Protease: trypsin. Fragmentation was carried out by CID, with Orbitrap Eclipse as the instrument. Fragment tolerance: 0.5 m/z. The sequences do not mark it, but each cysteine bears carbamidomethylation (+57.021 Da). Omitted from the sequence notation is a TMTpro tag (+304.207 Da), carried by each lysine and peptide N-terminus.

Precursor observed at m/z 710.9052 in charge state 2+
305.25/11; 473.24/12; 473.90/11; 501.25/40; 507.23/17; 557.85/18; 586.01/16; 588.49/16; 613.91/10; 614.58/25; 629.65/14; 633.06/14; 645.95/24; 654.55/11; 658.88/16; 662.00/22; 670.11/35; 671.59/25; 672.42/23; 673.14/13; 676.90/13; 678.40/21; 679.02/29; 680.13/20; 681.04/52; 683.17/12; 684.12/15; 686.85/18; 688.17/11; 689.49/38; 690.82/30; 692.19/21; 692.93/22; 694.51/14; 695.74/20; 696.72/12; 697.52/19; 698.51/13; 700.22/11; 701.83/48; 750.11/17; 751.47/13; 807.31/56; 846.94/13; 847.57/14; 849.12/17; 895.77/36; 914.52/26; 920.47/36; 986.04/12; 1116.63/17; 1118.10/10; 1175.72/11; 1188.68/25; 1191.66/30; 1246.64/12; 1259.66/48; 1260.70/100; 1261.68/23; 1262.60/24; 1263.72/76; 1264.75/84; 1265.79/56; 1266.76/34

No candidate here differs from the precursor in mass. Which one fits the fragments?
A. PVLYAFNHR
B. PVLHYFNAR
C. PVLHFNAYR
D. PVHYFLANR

The answer is B. Number of matched b and y ions: 5 for A, 11 for B, 8 for C and 4 for D.

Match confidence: near certain
Peaks accounted for: 473.24 a(2), 501.25 b(2), 507.23 y(4), 670.11 y(5), 701.83 precursor-H2O^2+, 751.47 b(4), 807.31 y(6), 914.52 b(5), 920.47 y(7), 1175.72 b(7), 1246.64 b(8)